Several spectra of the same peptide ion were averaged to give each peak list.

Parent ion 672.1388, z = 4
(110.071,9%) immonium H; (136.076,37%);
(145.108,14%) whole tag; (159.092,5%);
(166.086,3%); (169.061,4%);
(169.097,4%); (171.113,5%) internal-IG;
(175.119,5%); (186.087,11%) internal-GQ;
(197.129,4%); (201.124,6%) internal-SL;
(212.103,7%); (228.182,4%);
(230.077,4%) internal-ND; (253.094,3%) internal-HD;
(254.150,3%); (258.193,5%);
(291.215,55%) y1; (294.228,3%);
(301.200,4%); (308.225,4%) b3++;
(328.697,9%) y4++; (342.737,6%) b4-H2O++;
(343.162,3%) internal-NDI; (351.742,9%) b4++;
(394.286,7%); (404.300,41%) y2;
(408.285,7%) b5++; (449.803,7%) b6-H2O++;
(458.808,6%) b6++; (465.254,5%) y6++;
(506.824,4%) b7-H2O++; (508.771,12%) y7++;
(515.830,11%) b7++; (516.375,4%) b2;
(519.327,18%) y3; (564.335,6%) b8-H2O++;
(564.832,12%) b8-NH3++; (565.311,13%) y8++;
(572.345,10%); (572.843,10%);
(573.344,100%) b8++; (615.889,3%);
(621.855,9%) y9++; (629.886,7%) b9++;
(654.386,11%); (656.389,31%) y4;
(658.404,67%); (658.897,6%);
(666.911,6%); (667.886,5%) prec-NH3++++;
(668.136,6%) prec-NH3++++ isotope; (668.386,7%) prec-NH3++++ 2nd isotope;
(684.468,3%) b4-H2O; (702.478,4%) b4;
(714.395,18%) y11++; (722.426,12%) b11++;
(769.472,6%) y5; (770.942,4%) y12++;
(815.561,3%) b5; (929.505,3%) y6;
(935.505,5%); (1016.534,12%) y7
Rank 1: [iTRAQ4plex]-VK[iTRAQ4plex]VSLTNDIGQLLSC[Carbamidomethyl]IHDIK[iTRAQ4plex]
Estimated probability: 0.99
Theoretical neutral mass: 2684.5260 Da
Residues whose order the peaks leave open: V1-K2, G10-Q11

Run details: Organism(s): Plasmodium falciparum. Note that fragmentation was by HCD.